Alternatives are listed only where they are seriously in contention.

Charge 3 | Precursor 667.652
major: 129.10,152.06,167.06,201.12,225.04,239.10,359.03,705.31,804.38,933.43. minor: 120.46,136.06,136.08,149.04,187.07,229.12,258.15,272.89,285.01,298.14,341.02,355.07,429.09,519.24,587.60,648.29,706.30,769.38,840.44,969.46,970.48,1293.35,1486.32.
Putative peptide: AKGSAGPAEAEVEVGEENEK (confidence 90%)
Elemental formula: C82H133N23O35
Monoisotopic mass: 1999.9334 Da
Bond coverage: 7 of 19
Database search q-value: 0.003
Precursor neutral mass: 1999.934 Da
Residues the ladder does not order: A1-E9, A10-E11, E17-K20
Fragment assignments: 129.10 [y1-H2O], 258.15 [y2-H2O], 298.14 [int PAE], 519.24 [y4], 648.29 [y5], 705.31 [y6], 769.38 [b9], 804.38 [y7], 933.43 [y8], 969.46 [b11]

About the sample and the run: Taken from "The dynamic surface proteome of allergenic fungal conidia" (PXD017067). The digestion used trypsin. Analysis was carried out on Q Exactive.